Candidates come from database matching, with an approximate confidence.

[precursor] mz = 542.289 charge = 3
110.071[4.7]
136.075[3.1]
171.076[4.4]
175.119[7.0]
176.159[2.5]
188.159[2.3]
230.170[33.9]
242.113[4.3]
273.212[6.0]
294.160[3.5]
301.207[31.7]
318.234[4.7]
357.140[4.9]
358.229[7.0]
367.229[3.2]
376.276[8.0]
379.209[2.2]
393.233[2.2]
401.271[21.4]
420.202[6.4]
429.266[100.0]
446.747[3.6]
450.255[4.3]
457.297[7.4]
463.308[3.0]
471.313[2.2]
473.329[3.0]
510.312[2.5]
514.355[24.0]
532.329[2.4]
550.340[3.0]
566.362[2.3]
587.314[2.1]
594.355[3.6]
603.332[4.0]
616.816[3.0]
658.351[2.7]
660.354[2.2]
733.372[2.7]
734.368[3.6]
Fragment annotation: 136.075 is imm. Y, 175.119 is y1, 230.170 is tag ion, 393.233 is b1, 420.202 is y3, 446.747 is y5++, 450.255 is b2, 603.332 is b7++, 616.816 is y9++, 660.354 is b8++, 733.372 is b5
Interpretation: [+229.1629]-YGPADK[+229.1629]DNMR
Chance of being right: 90%
Not ruled out: none found
Calculated mass: 1623.8445 Da | Matched intensity: 21% | Bonds covered: 6 of 9 | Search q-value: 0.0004 | Stretches of unproven order: P3-D5, K6-D7

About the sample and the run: The sample comes from Sus scrofa domesticus. Conditions of this sample: material: lung tissue; tmt mix: control and hydrogen sulfide inhalation lung samples; fraction: fraction 4. Enzymatic digestion was performed using trypsin. Acquisition: HCD on Orbitrap Fusion Lumos.